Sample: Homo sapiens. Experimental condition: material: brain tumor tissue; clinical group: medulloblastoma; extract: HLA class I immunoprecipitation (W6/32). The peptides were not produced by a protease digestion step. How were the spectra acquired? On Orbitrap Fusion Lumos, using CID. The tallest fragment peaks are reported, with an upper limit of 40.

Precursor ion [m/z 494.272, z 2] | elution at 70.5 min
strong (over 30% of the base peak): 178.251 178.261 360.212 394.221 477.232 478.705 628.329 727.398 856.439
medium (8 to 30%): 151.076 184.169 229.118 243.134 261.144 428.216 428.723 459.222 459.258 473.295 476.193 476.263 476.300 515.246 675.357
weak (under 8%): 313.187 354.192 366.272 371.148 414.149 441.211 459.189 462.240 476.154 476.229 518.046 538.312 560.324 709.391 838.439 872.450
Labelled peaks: 261.144 = y2 +EL, 360.212 = y3 +V, 473.295 = y4 +I, 560.324 = y5 +S, 675.357 = y6 +D, 313.187 = b3 +AQI, 428.216 = b4 +D, 515.246 = b5 +S, 628.329 = b6 +I, 727.398 = b7 +V, 856.439 = b8 +E, 243.134 = y2-H2O, 709.391 = b7-H2O, 229.118 = int(ID)
Suggested sequence: AQIDSIVEL
P(correct): 99%
Mods: none
Molecular formula: C43H74N10O16
Monoisotopic mass: 986.5284 Da
Explained intensity: 48%
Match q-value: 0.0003
Protein: F-box only protein 21 (FBXO21, O94952)
Organism: Homo sapiens
Order not shown by the fragments: A1-I3